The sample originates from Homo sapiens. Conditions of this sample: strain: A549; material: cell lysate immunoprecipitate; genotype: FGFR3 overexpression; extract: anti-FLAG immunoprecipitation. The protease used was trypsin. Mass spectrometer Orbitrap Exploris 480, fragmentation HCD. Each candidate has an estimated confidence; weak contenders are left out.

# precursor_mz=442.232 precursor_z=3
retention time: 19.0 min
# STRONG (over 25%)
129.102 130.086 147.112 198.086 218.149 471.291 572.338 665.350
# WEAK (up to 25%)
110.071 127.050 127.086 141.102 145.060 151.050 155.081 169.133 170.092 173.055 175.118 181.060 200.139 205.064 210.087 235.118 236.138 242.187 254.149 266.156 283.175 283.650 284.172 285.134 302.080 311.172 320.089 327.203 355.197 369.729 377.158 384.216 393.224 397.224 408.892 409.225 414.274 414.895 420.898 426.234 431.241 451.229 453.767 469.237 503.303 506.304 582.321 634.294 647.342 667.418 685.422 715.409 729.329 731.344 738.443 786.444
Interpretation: N[Deamidated]GM[Oxidation]VLKPHFHK [very strong]
Formula: C60H93N17O15S; Monoisotopic mass: 1323.6758 Da; Matched intensity: 33%; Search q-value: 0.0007; From protein: Large ribosomal subunit protein eL13 (RPL13, P26373); Species: Homo sapiens; Stretches of unproven order: N1-G2, P7-H8
Labelled peaks:
mz,ion
147.112,y(1)
284.172,y(2)
431.241,y(3)
665.350,y(5)
397.224,y(6)++
453.767,y(7)++
503.303,y(8)++
173.055,b(2)
320.089,b(3)
129.102,y(1)-H2O
130.086,y(1)-NH3
302.080,b(3)-H2O
145.060,a(2)
420.898,precursor-CH4SO+++
110.071,imm(H)